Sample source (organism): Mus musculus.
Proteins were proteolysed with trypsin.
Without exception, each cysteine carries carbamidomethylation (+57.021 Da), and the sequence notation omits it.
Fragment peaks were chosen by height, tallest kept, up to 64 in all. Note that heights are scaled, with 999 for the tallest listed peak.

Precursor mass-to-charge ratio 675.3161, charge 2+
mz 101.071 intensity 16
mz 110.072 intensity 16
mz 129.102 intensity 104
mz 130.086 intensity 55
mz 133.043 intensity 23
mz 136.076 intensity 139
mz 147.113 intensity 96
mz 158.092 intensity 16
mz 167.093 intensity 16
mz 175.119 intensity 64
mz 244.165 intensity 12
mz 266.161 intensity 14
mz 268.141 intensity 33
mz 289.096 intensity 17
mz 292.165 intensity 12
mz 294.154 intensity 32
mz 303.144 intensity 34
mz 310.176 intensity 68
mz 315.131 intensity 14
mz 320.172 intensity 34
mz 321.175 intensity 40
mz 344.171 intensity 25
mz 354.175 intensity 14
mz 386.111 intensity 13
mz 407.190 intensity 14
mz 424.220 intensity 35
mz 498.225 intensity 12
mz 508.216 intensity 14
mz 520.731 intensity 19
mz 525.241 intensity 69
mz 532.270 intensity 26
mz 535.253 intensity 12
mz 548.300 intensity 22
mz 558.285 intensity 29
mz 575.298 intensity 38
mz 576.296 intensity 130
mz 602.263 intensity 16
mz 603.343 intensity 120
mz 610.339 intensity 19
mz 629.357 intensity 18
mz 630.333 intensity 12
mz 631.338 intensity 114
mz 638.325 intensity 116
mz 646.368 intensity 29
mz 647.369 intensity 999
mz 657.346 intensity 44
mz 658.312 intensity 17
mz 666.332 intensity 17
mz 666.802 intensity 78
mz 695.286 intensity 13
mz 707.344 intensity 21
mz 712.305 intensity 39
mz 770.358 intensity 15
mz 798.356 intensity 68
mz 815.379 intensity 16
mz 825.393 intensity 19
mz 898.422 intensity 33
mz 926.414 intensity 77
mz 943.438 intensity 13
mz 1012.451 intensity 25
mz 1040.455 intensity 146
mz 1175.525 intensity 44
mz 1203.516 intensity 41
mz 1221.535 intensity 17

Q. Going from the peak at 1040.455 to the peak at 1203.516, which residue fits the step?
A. Gap: 163.061 | Match: tyrosine (Y) | Residue mass: 163.063

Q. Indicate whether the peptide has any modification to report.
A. Yes. What should be reported: cyclisation to pyroglutamate on the N-terminus.

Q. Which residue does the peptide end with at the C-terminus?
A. It is lysine (K).

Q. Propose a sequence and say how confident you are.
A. [-17.0265]-QRQEICQNYK
Estimated confidence: secure

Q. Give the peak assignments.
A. 101.071 imm(Q) | 129.102 y1-H2O | 130.086 y1-NH3 | 133.043 imm(C(cam)) | 136.076 imm(Y) | 147.113 y1 | 268.141 b2 | 292.165 y2-H2O | 310.176 y2 | 407.190 y3-NH3 | 424.220 y3 | 508.216 b4-NH3 | 520.731 b8^2 | 525.241 b4 | 535.253 y4-NH3 | 602.263 b9^2 | 638.325 b5 | 666.802 precursor-NH3^2 | 695.286 y5-NH3 | 712.305 y5 | 770.358 a6 | 798.356 b6 | 825.393 y6 | 898.422 a7 | 926.414 b7 | 1040.455 b8 | 1175.525 a9 | 1203.516 b9

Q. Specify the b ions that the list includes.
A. b2, b4, b5, b6, b7, b8 and b9.

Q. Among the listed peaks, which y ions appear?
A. y1, y2, y3, y5 and y6.